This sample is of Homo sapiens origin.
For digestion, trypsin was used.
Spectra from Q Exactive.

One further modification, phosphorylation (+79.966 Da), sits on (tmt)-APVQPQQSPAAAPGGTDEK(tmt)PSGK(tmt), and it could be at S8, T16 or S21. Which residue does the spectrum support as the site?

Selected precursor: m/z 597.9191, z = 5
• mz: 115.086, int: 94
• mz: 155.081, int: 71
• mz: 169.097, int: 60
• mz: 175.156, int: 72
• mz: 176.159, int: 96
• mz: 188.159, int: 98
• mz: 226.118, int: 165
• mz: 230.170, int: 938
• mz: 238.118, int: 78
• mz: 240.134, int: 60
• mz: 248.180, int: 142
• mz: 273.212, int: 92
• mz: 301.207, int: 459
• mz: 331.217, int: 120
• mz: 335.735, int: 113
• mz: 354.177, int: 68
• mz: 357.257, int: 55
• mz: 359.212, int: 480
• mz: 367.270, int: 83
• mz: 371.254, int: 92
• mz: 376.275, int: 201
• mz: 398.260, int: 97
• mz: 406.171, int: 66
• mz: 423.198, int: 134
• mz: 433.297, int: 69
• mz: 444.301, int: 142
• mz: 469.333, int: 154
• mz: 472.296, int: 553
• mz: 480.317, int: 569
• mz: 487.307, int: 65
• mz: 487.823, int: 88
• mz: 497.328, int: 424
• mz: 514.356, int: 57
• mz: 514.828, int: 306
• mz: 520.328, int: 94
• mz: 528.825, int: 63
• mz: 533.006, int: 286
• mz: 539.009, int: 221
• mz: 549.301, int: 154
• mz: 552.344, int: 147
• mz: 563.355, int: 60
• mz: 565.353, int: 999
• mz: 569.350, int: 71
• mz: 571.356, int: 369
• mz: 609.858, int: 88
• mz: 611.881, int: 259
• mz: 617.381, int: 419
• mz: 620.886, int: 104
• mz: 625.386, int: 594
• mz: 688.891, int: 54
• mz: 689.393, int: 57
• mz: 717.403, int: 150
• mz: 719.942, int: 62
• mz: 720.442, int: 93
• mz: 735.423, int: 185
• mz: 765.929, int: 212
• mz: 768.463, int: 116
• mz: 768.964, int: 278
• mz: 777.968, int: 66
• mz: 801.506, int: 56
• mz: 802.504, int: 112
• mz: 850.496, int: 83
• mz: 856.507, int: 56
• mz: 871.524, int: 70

The assignment to S8 agrees with y9^2+ at 688.891, y10^2+ at 717.403 and y11^2+ at 765.929, while the assignment to T16 does not. Judged by y4 at 617.381, y10^2+ at 717.403 and y11^2+ at 765.929, the fit is to S8 and not to S21. Localized to S8: (tmt)-APVQPQQS(ph)PAAAPGGTDEK(tmt)PSGK(tmt).

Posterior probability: 0.99
Labelled peaks: APG internal = 226.12; intact tag = 230.17; PAA internal = 240.13; a1 = 273.21; b1 = 301.21; QPQ internal = 354.18; y1 = 376.28; b2 = 398.26; y2 = 433.30; a3 = 469.33; y5^2+ = 487.82; b3 = 497.33; y3 = 520.33; y6^2+ = 552.34; y7^2+ = 609.86; y4 = 617.38; b4 = 625.39; y9^2+ = 688.89; y9^2+ isotope = 689.39; y10^2+ = 717.40; y11^2+ = 765.93; b6 = 850.50